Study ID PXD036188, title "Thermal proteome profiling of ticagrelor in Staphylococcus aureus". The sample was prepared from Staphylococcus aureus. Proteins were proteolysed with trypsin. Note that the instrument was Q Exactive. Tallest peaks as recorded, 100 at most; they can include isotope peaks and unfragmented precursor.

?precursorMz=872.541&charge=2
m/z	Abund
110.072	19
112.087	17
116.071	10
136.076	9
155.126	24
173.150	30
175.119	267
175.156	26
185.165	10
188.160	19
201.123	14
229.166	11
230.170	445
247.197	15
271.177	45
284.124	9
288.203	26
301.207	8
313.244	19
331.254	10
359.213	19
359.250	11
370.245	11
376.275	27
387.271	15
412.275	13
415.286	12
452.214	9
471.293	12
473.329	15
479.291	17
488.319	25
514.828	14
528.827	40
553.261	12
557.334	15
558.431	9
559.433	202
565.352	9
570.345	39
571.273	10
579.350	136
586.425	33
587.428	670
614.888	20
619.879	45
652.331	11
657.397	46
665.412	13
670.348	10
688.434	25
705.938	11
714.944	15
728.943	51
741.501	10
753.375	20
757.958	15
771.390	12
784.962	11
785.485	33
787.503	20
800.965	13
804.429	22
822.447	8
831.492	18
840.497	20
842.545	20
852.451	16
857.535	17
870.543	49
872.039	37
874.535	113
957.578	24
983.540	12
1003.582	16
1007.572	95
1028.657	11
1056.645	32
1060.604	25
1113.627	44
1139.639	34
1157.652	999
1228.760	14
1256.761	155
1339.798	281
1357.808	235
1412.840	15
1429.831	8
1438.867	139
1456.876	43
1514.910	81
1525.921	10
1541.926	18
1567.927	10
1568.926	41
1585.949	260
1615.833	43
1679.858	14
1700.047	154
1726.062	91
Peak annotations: 175.12: y1, 288.20: y2, 387.27: y3, 488.32: y4, 688.43: y6, 787.50: y7, 874.54: y8, 1003.58: y9, 1060.60: y10, 1157.65: y11, 587.43: b1, 741.50: b3, 870.54: b4, 957.58: b5, 1056.65: b6, 528.83: b6^2, 579.35: b7^2, 1256.76: b8, 1357.81: b9, 1456.88: b10, 728.94: b10^2, 785.49: b11^2, 271.18: y2-NH3, 370.25: y3-NH3, 471.29: y4-NH3, 1139.64: y11-H2O, 570.35: b7-H2O^2, 619.88: b8-H2O^2, 1339.80: b9-H2O, 1438.87: b10-H2O, 559.43: a1, 842.55: a4, 1028.66: a6, 1228.76: a8, 201.12: internal VT, 284.12: internal PGE, 571.27: internal PGESVT, 112.09: Imm-R-NH3, 230.17: whole tag
Putative peptide: (+229.16)-K(+229.16)PGESVTVTVIR
Estimated confidence: 99%
Mods: a TMT 6/10/11-plex tag on the N-terminus and a TMT 6/10/11-plex tag on K1
Theoretical neutral mass: 1743.0660 Da
Share of listed intensity explained: 72%
Bonds covered: 11 of 11
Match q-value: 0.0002
Observed mass: 1743.067 Da
Residues the ladder does not order: none